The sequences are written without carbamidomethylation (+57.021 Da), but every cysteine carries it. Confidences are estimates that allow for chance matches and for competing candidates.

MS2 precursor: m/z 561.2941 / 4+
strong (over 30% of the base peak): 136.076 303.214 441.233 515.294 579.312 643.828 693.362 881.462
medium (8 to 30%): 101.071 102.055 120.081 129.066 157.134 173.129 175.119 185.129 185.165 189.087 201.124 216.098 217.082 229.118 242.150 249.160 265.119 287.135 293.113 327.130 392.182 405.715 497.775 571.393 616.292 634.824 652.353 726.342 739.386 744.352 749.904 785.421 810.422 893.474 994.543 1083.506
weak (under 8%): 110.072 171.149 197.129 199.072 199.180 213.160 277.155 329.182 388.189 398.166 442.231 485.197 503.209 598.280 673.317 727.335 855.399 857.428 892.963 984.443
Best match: GALSESQAIVEYLAASHPDKR (confident)
Modified residues: none; Formula: C97H156N28O33; Precursor error: +3.7 ppm; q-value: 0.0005; From protein: Gst-related protein (C7S16_2266, A0AAW9CZB7); Protein's organism: Burkholderia thailandensis; Order not fixed by the main ion series: G1-A2, S6-Q7, P18-D19
Matched peaks: 175.119: y1, 303.214: y2, 515.294: y4, 652.353: y5, 739.386: y6, 810.422: y7, 405.715: y7^2+, 881.462: y8, 441.233: y8^2+, 994.543: y9, 497.775: y9^2+, 579.312: y10^2+, 643.828: y11^2+, 693.362: y12^2+, 749.904: y13^2+, 785.421: y14^2+, 892.963: y16^2+, 129.066: b2, 242.150: b3, 329.182: b4, 673.317: b7, 744.352: b8, 634.824: y11-H2O^2+, 726.342: b8-H2O, 101.071: a2, 157.134: int AL-CO, 173.129: int LS-CO, 185.129: int AL, 185.165: int IV-CO, 189.087: int SE-CO, 199.072: int SE-H2O, 201.124: int LS, 213.160: int IV, 216.098: int SQ, 217.082: int SE, 229.118: int VE, 249.160: int YL-CO, 265.119: int EY-CO, 277.155: int YL, 287.135: int SQA, 293.113: int EY, 392.182: int VEY, 102.055: imm(E), 110.072: imm(H), 136.076: imm(Y)

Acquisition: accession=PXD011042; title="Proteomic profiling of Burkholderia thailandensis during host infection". The study covers Homo sapiens and Burkholderia thailandensis. The study applies BONCAT labelling (azidonorleucine incorporated through an engineered methionyl-tRNA synthetase, then biotin click chemistry and streptavidin enrichment) to Burkholderia thailandensis. It profiles the bacterial proteome during infection of A549 human lung epithelial cells and compares it with bacterial monoculture in LB. Input lysates and enriched eluates were analysed, with three biological replicates per condition for the quantitative comparison. Sample conditions: extract: total lysate (input); fraction: gel band 9. The digesting enzyme was trypsin. The mass spectrometer used for acquisition was Q Exactive.